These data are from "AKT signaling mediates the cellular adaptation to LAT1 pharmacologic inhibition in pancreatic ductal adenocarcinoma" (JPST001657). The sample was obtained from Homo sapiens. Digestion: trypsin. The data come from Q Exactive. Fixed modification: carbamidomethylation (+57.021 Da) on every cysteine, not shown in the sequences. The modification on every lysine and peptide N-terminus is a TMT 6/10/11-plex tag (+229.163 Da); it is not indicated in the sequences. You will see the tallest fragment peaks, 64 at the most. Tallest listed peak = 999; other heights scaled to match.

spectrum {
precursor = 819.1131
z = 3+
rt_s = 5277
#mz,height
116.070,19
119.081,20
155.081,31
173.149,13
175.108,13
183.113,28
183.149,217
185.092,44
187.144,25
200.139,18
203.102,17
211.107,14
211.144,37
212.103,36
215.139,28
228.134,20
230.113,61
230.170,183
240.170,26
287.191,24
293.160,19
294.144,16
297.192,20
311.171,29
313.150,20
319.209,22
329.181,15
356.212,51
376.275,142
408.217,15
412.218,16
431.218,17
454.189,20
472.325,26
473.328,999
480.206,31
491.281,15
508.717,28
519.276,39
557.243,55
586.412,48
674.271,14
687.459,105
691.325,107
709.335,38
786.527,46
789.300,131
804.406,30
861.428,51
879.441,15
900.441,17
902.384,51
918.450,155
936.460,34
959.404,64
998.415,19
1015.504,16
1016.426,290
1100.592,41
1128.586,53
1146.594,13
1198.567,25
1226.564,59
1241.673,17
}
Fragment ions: y1 = 376.28; y2 = 473.33; y3 = 586.41; y4 = 687.46; y5 = 786.53; b1 = 287.19; b2 = 454.19; b4 = 674.27; b5 = 789.30; b6 = 902.38; b7 = 959.40; b8 = 1016.43; b10 = 1226.56; b2-H3PO4 = 356.21; b3-H3PO4 = 519.28; b5-H3PO4 = 691.33; b6-H3PO4 = 804.41; b7-H3PO4 = 861.43; b8-H3PO4 = 918.45; b8-H2O = 998.42; b9-H3PO4 = 1015.50; b10-H3PO4 = 1128.59; b11-H3PO4 = 1241.67; a10 = 1198.57; internal GP = 155.08; internal TT-CO = 175.11; internal PI-CO = 183.15; internal TT-H2O = 185.09; internal IT-CO = 187.14; internal QV-CO = 200.14; internal TT = 203.10; internal PI = 211.14; internal GGP = 212.10; internal IT = 215.14; internal QV = 228.13; internal TQ = 230.11; internal TQV-H2O = 311.17; internal TQV = 329.18; intact tag = 230.17
Leading candidate: GS(ph)YGDLGGPIITTQVTIPK (firm)
Error: -0.1 ppm; Cleavages seen: 13 of 18; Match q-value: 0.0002; From protein: Heterogeneous nuclear ribonucleoprotein K (HNRNPK, P61978); Protein positions: 378-396; Organism: Homo sapiens; Measured neutral mass: 2454.317 Da